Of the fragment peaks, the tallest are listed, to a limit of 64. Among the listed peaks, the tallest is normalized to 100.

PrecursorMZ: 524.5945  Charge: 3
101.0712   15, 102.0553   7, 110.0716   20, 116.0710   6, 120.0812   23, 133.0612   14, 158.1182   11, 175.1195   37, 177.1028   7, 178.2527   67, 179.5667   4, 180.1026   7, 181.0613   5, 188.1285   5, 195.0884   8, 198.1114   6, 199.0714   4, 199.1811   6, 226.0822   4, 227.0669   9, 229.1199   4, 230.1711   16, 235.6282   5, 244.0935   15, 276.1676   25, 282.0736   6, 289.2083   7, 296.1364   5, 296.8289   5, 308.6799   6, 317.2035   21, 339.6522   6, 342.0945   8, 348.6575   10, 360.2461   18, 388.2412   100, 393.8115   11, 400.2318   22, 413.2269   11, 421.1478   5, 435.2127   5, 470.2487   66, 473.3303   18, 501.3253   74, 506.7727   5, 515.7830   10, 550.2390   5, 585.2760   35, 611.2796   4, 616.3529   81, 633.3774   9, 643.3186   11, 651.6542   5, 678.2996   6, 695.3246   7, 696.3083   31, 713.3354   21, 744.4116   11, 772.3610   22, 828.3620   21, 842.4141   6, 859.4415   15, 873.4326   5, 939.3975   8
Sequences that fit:
* [TMT6plex]-SAIDQDQDGHTR - 0.99
PTMs: a TMT 6/10/11-plex tag on the N-terminus
Elemental formula: C60[13C]4H103N20[15N]O25
Precursor mass error: +5.0 ppm
Matched intensity: 68%
Bond coverage: 11 of 11
Cleavage: one end was not made by the enzyme
Stretches of unproven order: none
Peak identities:
101.0712   15 [imm Q], 102.0553   7 [none], 110.0716   20 [imm H], 116.0710   6 [none], 120.0812   23 [none], 133.0612   14 [none], 158.1182   11 [none], 175.1195   37 [y1], 177.1028   7 [none], 178.2527   67 [none], 179.5667   4 [none], 180.1026   7 [none], 181.0613   5 [none], 188.1285   5 [none], 195.0884   8 [int(GH)], 198.1114   6 [y3-H2O 2+], 199.0714   4 [none], 199.1811   6 [none], 226.0822   4 [none], 227.0669   9 [none], 229.1199   4 [int(ID)], 230.1711   16 [tag ion], 235.6282   5 [y4 2+], 244.0935   15 [int(DQ)], 276.1676   25 [y2], 282.0736   6 [none], 289.2083   7 [a1], 296.1364   5 [int(GHT)], 296.8289   5 [none], 308.6799   6 [none], 317.2035   21 [b1], 339.6522   6 [none], 342.0945   8 [none], 348.6575   10 [y6-NH3 2+], 360.2461   18 [a2], 388.2412   100 [b2], 393.8115   11 [none], 400.2318   22 [none], 413.2269   11 [y3], 421.1478   5 [none], 435.2127   5 [none], 470.2487   66 [y4], 473.3303   18 [a3], 501.3253   74 [b3], 506.7727   5 [none], 515.7830   10 [none], 550.2390   5 [none], 585.2760   35 [y5], 611.2796   4 [none], 616.3529   81 [b4], 633.3774   9 [none], 643.3186   11 [none], 651.6542   5 [none], 678.2996   6 [none], 695.3246   7 [y6-H2O], 696.3083   31 [y6-NH3], 713.3354   21 [y6], 744.4116   11 [b5], 772.3610   22 [none], 828.3620   21 [y7], 842.4141   6 [b6-NH3], 859.4415   15 [b6], 873.4326   5 [none], 939.3975   8 [y8-NH3]

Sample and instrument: The sample comes from Desulfitobacterium hafniense DCB-2. Sample details: strain: DCB-2; material: cells; extract: OFF-Gel peptide fraction; fraction: 02. Proteins were cut into peptides with trypsin. Note that the data were acquired on Orbitrap Fusion Lumos with HCD fragmentation.